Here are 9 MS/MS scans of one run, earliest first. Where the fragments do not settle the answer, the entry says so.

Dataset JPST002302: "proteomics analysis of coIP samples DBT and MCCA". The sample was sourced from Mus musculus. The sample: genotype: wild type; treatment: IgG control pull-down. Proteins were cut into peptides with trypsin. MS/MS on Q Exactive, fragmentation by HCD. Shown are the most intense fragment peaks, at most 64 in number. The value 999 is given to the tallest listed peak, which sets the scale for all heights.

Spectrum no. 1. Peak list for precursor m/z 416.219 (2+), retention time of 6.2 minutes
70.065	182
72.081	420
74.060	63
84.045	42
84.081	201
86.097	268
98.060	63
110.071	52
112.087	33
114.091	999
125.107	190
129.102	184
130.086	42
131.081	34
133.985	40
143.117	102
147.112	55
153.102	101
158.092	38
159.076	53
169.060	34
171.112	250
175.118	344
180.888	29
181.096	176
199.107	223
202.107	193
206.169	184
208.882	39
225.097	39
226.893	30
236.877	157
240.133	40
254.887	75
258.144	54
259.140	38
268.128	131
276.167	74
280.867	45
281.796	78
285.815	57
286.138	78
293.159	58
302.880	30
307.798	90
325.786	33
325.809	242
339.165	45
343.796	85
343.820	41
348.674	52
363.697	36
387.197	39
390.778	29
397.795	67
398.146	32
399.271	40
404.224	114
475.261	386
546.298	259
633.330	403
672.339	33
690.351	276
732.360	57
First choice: [Acetyl]-VGSAAQTR
How sure: 0.85
Theoretical neutral mass: 830.4246 Da | Matched intensity: 58% | Neutral mass: 830.423 Da | Order not fixed by the main ion series: none
Assigned peaks: 114.091 a1; 72.081 Imm-V; 633.330 y6; 475.261 y4; 175.118 y1; 690.351 y7; 546.298 y5; 171.112 a2; 199.107 b2; 181.096 b2-H2O; 268.128 b3-H2O; 404.224 y3; 286.138 b3; 276.167 y2; 74.060 Imm-T; 258.144 a3; 159.076 int(SA); 339.165 b4-H2O; 84.045 Imm-Q-NH3; 387.197 y3-NH3; 158.092 y1-NH3; 259.140 y2-NH3; 131.081 int(SA-CO); 112.087 Imm-R-NH3; 672.339 y7-H2O

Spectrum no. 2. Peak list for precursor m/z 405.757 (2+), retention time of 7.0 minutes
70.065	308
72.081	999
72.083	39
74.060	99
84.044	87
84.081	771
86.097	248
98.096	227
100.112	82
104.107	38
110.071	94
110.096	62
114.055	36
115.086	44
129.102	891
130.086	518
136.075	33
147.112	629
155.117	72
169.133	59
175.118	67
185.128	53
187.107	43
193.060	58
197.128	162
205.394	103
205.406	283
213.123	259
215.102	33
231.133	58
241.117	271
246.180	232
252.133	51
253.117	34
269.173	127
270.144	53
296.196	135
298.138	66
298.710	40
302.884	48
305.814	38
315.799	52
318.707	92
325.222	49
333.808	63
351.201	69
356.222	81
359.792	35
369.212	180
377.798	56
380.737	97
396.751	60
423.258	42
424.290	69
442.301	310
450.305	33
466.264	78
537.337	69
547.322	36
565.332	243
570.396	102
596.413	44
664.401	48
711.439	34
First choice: no confident match
Neutral mass: 809.499 Da

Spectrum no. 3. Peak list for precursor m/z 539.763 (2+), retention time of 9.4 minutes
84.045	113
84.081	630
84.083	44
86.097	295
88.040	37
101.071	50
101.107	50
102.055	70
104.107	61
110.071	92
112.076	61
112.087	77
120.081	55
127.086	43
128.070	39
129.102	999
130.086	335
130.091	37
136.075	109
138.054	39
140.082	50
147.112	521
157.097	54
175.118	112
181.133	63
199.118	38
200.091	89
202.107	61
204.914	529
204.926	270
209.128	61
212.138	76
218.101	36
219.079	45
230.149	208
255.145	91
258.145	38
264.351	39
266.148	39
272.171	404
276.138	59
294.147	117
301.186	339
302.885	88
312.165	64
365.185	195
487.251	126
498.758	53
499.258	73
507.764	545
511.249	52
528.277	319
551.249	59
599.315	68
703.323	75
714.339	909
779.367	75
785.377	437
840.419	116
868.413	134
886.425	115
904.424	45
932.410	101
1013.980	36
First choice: [Acetyl]-RLTDADAM[Oxidation]K
How sure: 0.80
Neutral mass: 1077.511 Da
Assigned peaks: 129.102 y1-H2O; 714.339 b6; 84.081 Imm-K-NH3; 507.764 precursor-CH4SO^2; 147.112 y1; 785.377 b7; 301.186 y3-CH4SO; 130.086 y1-NH3; 528.277 b4; 86.097 Imm-L/I; 230.149 y2-CH4SO; 365.185 y3; 868.413 b8-CH4SO; 487.251 y5-CH4SO; 294.147 y2; 932.410 b8; 112.087 Imm-R-NH3; 703.323 y7-CH4SO; 599.315 b5; 551.249 y5; 276.138 y2-H2O; 511.249 b4-NH3; 101.107 Imm-K; 199.118 b1; 88.040 Imm-D

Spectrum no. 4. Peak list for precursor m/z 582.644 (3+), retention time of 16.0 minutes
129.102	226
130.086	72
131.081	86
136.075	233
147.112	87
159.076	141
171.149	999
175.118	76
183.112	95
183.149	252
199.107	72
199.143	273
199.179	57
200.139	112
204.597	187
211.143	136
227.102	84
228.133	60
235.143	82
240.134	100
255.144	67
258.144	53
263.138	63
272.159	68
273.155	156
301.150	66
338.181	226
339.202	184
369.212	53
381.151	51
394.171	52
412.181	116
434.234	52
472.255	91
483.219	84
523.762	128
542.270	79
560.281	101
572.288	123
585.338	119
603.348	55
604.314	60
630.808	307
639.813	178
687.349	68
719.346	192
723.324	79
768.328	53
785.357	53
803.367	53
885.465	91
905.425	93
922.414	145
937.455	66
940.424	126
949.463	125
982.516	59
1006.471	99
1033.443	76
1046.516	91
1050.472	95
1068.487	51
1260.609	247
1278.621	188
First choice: QVYVLPPPAEEM[Oxidation]TKK
How sure: 0.85
Theoretical neutral mass: 1744.9070 Da | Matched intensity: 21% | Neutral mass: 1744.910 Da | Order not fixed by the main ion series: Q1-V2, Y3-L5, P8-K14
Assigned peaks: 136.075 Imm-Y; 129.102 y1-H2O; 523.762 y9^2; 949.463 y8; 572.288 y10^2; 585.338 b5-H2O; 200.139 a2; 1046.516 y9; 472.255 b4-H2O; 885.465 y8-CH4SO; 147.112 y1; 130.086 y1-NH3; 228.133 b2; 982.516 y9-CH4SO; 603.348 b5

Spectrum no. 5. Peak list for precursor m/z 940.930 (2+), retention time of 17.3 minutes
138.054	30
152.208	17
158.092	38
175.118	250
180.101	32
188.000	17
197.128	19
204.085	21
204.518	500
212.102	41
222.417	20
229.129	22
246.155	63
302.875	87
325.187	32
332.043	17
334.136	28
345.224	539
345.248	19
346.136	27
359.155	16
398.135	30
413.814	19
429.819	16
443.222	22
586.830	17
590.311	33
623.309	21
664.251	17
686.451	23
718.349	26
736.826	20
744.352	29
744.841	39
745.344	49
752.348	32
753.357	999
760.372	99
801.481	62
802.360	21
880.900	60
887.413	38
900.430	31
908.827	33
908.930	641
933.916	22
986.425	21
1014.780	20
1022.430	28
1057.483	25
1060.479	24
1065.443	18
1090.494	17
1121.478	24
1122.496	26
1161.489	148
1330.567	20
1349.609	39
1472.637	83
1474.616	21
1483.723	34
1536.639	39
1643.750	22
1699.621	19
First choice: IM[Oxidation]DPNIVGNEHYDVAR plus a sodium ion in place of a proton (+21.982 Da), site not determined
How sure: 0.40
Neutral mass: 1879.845 Da
Assigned peaks: 908.930 precursor-CH4SO^2; 345.224 y3; 175.118 y1; 760.372 y6; 1472.637 b13-CH4SO; 246.155 y2; 1536.639 b13; 158.092 y1-NH3; 1483.723 y13; 325.187 int(PNI); 398.135 b3; 334.136 b3-CH4SO; 1057.483 b10-CH4SO; 1121.478 b10; 1060.479 y9; 443.222 y4-NH3; 229.129 y2-NH3; 623.309 y5; 986.425 y8-NH3; 802.360 y14-NH3^2; 197.128 b2-CH4SO

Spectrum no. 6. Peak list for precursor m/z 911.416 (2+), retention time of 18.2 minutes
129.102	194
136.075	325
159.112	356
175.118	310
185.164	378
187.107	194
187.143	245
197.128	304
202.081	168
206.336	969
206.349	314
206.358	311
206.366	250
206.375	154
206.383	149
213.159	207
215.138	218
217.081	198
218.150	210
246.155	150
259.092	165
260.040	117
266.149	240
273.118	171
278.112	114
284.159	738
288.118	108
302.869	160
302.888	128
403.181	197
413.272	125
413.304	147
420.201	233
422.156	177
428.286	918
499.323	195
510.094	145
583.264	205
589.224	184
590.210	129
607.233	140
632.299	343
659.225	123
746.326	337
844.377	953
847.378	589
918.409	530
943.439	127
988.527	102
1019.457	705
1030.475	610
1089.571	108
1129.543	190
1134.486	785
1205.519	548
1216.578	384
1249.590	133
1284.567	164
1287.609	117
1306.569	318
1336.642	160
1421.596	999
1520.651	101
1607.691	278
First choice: ITSVDTADTATYYC[Propionamide]AR
How sure: 0.90
Theoretical neutral mass: 1820.8251 Da | Matched intensity: 47% | Neutral mass: 1820.817 Da | Order not fixed by the main ion series: I1-T2
Assigned peaks: 1421.596 y12; 1134.486 y9; 284.159 b3-H2O; 1019.457 y8; 847.378 y6; 1205.519 y10; 918.409 y7; 159.112 int(SV-CO); 746.326 y5; 136.075 Imm-Y; 1306.569 y11; 175.118 y1; 197.128 b2-H2O; 1607.691 y14; 187.143 a2; 420.201 y3; 215.138 b2; 583.264 y4; 217.081 int(DT); 403.181 int(TSVD); 187.107 int(SV); 246.155 y2; 288.118 int(DTA); 1520.651 y13

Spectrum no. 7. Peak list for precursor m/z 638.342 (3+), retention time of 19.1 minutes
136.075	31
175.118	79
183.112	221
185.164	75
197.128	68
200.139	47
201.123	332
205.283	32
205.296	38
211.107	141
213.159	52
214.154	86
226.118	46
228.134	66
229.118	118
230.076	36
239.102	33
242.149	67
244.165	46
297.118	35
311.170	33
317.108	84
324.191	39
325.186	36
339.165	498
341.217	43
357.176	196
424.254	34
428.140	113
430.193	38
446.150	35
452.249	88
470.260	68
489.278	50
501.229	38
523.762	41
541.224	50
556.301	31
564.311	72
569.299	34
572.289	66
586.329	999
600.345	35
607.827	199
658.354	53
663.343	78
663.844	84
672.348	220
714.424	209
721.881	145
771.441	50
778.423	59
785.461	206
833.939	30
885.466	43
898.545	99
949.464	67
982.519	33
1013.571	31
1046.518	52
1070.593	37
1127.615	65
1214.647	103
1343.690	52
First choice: LDQLEGALQQAKEELAR as its M+1 isotope
How sure: 0.60
Neutral mass: 1912.004 Da (M+1 peak)
Assigned peaks: 339.165 b3-H2O; 201.123 a2; 357.176 b3; 721.881 y13^2; 211.107 b2-H2O; 229.118 b2; 452.249 b4-H2O; 175.118 y1; 470.260 b4; 242.149 int(GAL); 778.423 y14^2; 833.939 b15^2

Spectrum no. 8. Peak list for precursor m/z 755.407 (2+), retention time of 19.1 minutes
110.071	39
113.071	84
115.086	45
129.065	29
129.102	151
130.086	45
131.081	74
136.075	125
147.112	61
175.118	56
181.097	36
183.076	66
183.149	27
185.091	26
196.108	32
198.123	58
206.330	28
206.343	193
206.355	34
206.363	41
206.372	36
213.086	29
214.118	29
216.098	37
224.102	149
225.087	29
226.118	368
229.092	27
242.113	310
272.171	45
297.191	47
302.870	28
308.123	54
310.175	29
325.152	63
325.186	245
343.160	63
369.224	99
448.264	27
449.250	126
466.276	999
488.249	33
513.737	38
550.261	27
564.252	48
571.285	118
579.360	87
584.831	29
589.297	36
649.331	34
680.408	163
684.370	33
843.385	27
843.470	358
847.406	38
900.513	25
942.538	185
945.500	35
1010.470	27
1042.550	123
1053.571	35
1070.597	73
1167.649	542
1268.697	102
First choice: [Acetyl]-AQTPQVYTIPPPR
How sure: 0.85
Theoretical neutral mass: 1508.7987 Da | Matched intensity: 71% | Neutral mass: 1508.799 Da | Order not fixed by the main ion series: A1-Q2
Assigned peaks: 466.276 y4; 1167.649 y10; 226.118 int(PQ); 843.470 y7; 242.113 b2; 325.186 int(PQV); 942.538 y8; 680.408 y6; 224.102 b2-H2O; 449.250 y4-NH3; 136.075 Imm-Y; 1268.697 y11; 369.224 y3; 579.360 y5; 1070.597 y9; 325.152 b3-H2O; 343.160 b3; 198.123 int(PQ-CO); 175.118 y1; 272.171 y2; 589.297 int(PQVYT); 1053.571 y9-NH3; 649.331 b6-H2O; 488.249 int(PQVY); 225.087 b2-NH3; 214.118 a2; 550.261 b5-H2O; 448.264 y4-H2O

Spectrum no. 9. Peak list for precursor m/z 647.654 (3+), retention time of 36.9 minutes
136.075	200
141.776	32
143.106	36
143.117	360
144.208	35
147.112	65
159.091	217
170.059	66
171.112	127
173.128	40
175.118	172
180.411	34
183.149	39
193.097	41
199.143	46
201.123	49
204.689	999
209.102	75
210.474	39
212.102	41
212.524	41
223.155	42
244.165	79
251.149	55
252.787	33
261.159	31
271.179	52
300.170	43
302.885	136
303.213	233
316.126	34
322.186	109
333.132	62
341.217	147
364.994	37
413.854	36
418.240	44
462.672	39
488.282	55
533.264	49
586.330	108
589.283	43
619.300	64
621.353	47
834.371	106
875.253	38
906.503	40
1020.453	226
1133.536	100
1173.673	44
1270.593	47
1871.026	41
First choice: GLEWLAHIWWDDDKR as its M+1 isotope
How sure: 0.99
Theoretical neutral mass: 1938.9377 Da | Matched intensity: 36% | Neutral mass: 1939.940 Da (M+1 peak) | Order not fixed by the main ion series: G1-L2, E3-A6, W10-D11
Assigned peaks: 143.117 a2; 303.213 y2; 1020.453 y7; 159.091 Imm-W; 175.118 y1; 171.112 b2; 322.186 int(LAH); 834.371 y6; 1133.536 y8; 533.264 y4; 1270.593 y9; 418.240 y3